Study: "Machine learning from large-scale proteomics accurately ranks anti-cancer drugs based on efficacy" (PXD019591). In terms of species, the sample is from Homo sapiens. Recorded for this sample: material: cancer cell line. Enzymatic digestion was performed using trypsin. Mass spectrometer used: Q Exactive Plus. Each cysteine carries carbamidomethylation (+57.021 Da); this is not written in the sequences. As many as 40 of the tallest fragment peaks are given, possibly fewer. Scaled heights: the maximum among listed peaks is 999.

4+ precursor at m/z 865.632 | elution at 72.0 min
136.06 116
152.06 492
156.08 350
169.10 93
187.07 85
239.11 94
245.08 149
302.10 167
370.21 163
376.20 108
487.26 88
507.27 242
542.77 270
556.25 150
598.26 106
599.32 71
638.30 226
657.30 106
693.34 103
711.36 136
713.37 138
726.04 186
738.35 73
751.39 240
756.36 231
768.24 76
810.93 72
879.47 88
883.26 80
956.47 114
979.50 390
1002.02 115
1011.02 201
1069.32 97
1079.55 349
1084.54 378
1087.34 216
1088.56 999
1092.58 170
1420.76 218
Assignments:
156.08: y1 +H
370.21: y3 +TL
507.27: y4 +H
638.30: y5 +M
751.39: y6 +L
376.20: y6++
979.50: y8 +LD
1092.58: y9 +L
1420.76: y12 +SLQ
810.93: y14++ +TV
879.47: y15++ +H
1088.56: y19++
726.04: y19+++
1079.55: y19-H2O++
1087.34: b11-H3PO4
169.10: int(PA)
187.07: int(EG)
239.11: int(HT)
245.08: int(DE)
302.10: int(DEG)
556.25: int(PASYH)
657.30: int(PASYHT)
Top candidate: GGQS[Phospho]DDDEDEGVPASYHTVSLQLLDLMHTLH
How sure: very likely, 85%
Not ruled out: another sequence or form [long shot, 15%]
Formula: C143H220N39O57PS | Explained intensity: 63% | Backbone bonds with an ion: 11 of 30 | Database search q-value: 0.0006 | Protein match: Isoform 2 of Golgi-specific brefeldin A-resistance guanine nucleotide exchange factor 1 (GBF1, Q92538-2) | Taxon: Homo sapiens | Specificity: one end was not made by the enzyme | Stretches of unproven order: G1-V12, P13-Y16, T18-V19, S20-Q22, L24-D25, T29-L30